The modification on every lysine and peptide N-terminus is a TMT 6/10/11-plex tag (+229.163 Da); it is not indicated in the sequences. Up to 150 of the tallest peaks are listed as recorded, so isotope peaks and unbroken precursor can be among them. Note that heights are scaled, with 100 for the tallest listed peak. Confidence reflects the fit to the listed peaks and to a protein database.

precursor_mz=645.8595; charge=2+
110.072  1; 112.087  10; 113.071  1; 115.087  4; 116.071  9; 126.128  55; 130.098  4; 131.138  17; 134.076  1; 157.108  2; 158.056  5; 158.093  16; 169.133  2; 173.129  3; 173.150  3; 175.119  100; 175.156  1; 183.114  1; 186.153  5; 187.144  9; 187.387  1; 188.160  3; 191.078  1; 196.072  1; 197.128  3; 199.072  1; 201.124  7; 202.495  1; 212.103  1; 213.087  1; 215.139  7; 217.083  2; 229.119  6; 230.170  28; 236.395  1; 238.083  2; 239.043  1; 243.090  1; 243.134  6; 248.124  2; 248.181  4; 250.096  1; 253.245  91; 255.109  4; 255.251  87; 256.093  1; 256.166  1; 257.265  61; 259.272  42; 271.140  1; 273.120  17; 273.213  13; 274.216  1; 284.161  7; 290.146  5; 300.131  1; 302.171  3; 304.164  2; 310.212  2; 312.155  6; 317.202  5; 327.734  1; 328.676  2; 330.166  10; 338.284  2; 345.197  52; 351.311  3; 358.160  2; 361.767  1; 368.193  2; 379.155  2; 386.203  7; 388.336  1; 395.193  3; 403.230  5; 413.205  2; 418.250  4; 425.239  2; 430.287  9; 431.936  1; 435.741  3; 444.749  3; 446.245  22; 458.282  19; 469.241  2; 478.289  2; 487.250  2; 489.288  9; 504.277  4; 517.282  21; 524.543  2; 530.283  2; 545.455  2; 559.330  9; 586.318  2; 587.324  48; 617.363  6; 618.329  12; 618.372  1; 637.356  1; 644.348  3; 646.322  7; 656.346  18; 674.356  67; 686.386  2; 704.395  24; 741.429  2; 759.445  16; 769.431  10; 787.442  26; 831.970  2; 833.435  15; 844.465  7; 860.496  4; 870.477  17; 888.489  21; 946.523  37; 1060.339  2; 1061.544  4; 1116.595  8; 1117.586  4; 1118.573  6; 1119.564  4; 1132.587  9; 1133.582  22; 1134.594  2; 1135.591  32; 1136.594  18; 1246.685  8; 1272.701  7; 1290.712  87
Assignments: 112.087 -> R-NH3 immonium, 126.128 -> reporter, 131.138 -> reporter, 157.108 -> y1-H2O, 158.093 -> y1-NH3, 173.129 -> internal SL-CO, 175.119 -> y1, 183.114 -> internal SL-H2O, 187.144 -> internal LT-CO, 197.128 -> internal LT-H2O, 199.072 -> internal ES-H2O, 201.124 -> internal SL, 215.139 -> internal LT, 217.083 -> internal ES, 229.119 -> internal LD, 230.170 -> cleaved tag, 243.134 -> internal LE, 273.120 -> y2-NH3, 284.161 -> internal SLT-H2O, 290.146 -> y2, 302.171 -> internal SLT, 312.155 -> internal LES-H2O, 317.202 -> a1, 330.166 -> internal LES, 345.197 -> b1, 386.203 -> y3-NH3, 403.230 -> y3, 430.287 -> a2, 458.282 -> b2, 487.250 -> y4-NH3, 504.277 -> y4, 559.330 -> a3, 587.324 -> b3, 617.363 -> y5, 618.372 -> y5 13C, 656.346 -> b4-H2O, 674.356 -> b4, 686.386 -> y6-H2O, 704.395 -> y6, 759.445 -> a5, 769.431 -> b5-H2O, 787.442 -> b5, 833.435 -> y7, 860.496 -> a6, 870.477 -> b6-H2O, 888.489 -> b6, 946.523 -> y8, 1116.595 -> b8, 1290.712 -> parent
Candidate: DLESLTLDR
Confidence: confident, 99%
Modified residues: only the fixed ones
Monoisotopic mass: 1289.7030 Da
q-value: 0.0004
Protein: argininosuccinate synthase (KIW84_054050, A0A9D4WWL8)
Protein positions: 367-375
Protein's organism: Pisum sativum
Observed mass: 1289.704 Da
Residues whose order the peaks leave open: none

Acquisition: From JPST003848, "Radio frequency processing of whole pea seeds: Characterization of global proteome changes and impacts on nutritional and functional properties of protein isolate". The sample analysed here came from Lathyrus oleraceus subsp. oleraceus. Experimental condition: material: seed protein isolate. Peptides were produced with trypsin as the protease. The mass spectrometer used for acquisition was Q Exactive.